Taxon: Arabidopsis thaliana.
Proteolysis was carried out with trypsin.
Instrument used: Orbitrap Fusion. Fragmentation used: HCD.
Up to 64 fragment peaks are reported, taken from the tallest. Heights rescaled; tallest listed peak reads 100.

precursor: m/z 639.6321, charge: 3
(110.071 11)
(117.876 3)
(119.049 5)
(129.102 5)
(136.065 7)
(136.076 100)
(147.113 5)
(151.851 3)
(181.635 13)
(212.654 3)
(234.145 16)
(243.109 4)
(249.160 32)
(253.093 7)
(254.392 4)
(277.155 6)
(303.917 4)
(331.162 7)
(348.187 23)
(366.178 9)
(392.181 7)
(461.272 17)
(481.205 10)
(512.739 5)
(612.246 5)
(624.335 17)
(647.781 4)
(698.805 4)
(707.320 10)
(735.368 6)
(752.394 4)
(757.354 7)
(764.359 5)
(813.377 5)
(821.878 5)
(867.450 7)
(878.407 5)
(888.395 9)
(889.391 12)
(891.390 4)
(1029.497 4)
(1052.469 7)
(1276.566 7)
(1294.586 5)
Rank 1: YLDLHDMYNQYINSK
How sure: 99%
Could also be: none close
Elemental formula: C86H125N21O27S
Calculated mass: 1915.8774 Da
Precursor error: -1.6 ppm
Share of listed intensity explained: 70%
Bond coverage: 10 of 14
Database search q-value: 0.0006
Peak annotations: 147.113: y1 | 234.145: y2 | 348.187: y3 | 461.272: y4 | 624.335: y5 | 752.394: y6 | 1029.497: y8 | 277.155: b2 | 392.181: b3 | 757.354: b6 | 888.395: b7 | 129.102: y1-18 | 331.162: y3-17 | 735.368: y6-17 | 249.160: a2 | 243.109: int. NQ | 253.093: int. HD | 366.178: int. DLH | 481.205: int. DLHD | 110.071: imm. H | 136.076: imm. Y